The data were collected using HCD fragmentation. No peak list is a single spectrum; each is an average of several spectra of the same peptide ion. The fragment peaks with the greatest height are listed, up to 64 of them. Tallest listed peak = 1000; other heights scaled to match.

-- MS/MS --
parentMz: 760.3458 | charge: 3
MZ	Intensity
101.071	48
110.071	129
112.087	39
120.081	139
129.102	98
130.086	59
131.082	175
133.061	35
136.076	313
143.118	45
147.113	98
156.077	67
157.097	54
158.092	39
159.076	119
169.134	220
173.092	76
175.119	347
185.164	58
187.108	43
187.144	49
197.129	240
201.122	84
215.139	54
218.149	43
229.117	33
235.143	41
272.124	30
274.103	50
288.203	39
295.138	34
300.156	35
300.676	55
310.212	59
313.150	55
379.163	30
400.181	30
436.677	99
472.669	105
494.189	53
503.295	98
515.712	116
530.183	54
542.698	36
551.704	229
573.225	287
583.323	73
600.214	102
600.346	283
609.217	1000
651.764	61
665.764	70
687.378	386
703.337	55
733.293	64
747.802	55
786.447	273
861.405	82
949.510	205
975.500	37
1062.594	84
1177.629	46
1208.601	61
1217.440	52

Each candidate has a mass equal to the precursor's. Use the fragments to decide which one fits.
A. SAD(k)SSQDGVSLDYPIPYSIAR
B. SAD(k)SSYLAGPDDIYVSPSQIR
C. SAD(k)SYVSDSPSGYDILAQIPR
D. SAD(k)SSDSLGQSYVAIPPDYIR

Candidate B, SAD(k)SSYLAGPDDIYVSPSQIR. b and y ions matched: 2 for A, 12 for B, 2 for C and 3 for D.

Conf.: confident
Fragment ions:
| m/z | ion |
|---|---|
| 687.378 | y6 |
| 175.119 | y1 |
| 136.076 | Y immonium |
| 600.346 | y5 |
| 786.447 | y7 |
| 949.510 | y8 |
| 131.082 | a2 |
| 159.076 | b2 |
| 503.295 | y4 |
| 1062.594 | y9 |
| 583.323 | y5-NH3 |
| 313.150 | internal PSQ |
| 300.676 | y5(2+) |
| 703.337 | internal PDDIYV |
| 1217.440 | b12 |
| 101.071 | Q immonium |
| 1177.629 | y10 |
| 112.087 | R-NH3 immonium |
| 288.203 | y2 |
| 158.092 | y1-NH3 |
| 295.138 | internal PSQ-H2O |
| 400.181 | internal SPSQ |
| 272.124 | internal SPS |